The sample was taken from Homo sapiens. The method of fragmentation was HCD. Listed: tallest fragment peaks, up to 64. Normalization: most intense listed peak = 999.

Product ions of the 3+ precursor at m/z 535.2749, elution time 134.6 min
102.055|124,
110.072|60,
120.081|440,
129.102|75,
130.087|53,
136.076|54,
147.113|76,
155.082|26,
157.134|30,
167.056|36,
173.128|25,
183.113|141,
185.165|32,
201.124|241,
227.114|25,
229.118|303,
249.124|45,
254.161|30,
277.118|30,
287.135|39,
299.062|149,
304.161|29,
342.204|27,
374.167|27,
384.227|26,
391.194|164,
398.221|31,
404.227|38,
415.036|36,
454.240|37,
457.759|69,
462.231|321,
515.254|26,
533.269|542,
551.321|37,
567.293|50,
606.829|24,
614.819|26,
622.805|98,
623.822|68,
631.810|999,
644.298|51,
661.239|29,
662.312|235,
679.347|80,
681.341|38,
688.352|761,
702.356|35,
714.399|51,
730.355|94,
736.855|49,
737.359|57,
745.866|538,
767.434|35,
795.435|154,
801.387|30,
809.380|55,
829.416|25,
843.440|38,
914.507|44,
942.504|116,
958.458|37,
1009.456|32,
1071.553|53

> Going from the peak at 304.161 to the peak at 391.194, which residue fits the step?
The gap amounts to 87.033; the matching residue is serine (S) at residue mass 87.032.

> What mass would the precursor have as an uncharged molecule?
Neutral mass = 3 × (m/z − 1.00728) = 1602.803 Da.

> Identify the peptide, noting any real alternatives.
LDLPREAFEAASRE
How sure: 99%
Not ruled out: -

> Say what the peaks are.
102.06 E immonium; 120.08 F immonium; 201.12 a2+; 229.12 b2+; 249.12 FE-CO internal; 254.16 PR internal; 277.12 FE internal; 287.14 y2-NH3+; 304.16 y2+; 342.20 b3+; 374.17 y3-NH3+; 391.19 y3+; 398.22 b7++; 454.24 PREA internal; 462.23 y4+; 515.25 y5-H2O+; 533.27 y5+; 622.81 y11-H2O++; 631.81 y11++; 644.30 y6-H2O+; 662.31 y6+; 679.35 y12-H2O++; 688.35 y12++; 730.36 PREAFE internal; 736.86 y13-H2O++; 737.36 y13-NH3++; 745.87 y13++; 795.44 b7+; 809.38 y7+; 914.51 a8+; 942.50 b8+; 1009.46 y9+; 1071.55 b9+

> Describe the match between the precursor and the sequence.
The expected m/z is 535.2740, making the error +1.7 ppm.

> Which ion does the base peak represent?
The peak at m/z 631.810 belongs to y11++, i.e. the last 11 residues (PREAFEAASRE), charge 2+.

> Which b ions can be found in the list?
b2, b3, b7, b8 and b9.

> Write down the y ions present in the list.
y2, y3, y4, y5, y6, y7, y9, y11, y12 and y13.